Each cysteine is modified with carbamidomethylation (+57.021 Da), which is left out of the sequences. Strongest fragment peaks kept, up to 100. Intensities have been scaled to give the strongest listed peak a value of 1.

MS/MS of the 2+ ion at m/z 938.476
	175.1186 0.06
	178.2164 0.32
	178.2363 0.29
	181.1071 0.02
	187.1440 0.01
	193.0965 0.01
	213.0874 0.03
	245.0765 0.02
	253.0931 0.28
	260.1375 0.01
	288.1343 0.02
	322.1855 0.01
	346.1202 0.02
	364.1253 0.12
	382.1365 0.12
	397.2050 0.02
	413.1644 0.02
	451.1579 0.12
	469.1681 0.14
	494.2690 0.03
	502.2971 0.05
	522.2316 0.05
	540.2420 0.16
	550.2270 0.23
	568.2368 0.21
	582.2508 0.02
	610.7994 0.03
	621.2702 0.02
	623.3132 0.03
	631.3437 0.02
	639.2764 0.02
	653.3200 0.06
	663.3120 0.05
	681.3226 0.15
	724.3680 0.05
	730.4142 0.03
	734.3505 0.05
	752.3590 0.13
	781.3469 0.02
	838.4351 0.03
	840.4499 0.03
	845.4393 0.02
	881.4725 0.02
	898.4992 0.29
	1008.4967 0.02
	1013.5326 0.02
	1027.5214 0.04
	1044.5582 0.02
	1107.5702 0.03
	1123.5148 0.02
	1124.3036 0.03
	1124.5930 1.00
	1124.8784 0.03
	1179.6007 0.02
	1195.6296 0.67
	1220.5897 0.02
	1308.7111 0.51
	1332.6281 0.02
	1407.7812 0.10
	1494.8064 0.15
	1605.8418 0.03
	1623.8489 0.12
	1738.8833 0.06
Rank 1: HDESVIAPEPAVEVVER, 99%
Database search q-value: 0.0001 | Protein's organism: Arabidopsis thaliana | Observed mass: 1874.937 Da | Residues whose order the peaks leave open: P8-E9, P10-A11, V14-E16
Matched peaks: 175.12: y1 | 502.30: y4 | 631.34: y5 | 730.41: y6 | 898.50: y8 | 1124.59: y10 | 1195.63: y11 | 1308.71: y12 | 1407.78: y13 | 1494.81: y14 | 1623.85: y15 | 1738.88: y16 | 253.09: b2 | 382.14: b3 | 469.17: b4 | 568.24: b5 | 681.32: b6 | 752.36: b7 | 623.31: b12 2+ | 881.47: y8-NH3 | 1107.57: y10-NH3 | 1605.84: y15-H2O | 364.13: b3-H2O | 451.16: b4-H2O | 550.23: b5-H2O | 663.31: b6-H2O | 734.35: b7-H2O | 540.24: a5 | 653.32: a6 | 245.08: DE internal | 397.21: EPAV internal

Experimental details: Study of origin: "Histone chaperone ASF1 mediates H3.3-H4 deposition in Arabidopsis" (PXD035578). This sample is of Arabidopsis thaliana origin. Recorded for this sample: strain: Col-0; method: IP-MS, 140 min gradient, Orbitrap. Enzyme: trypsin. Fragmentation type: HCD.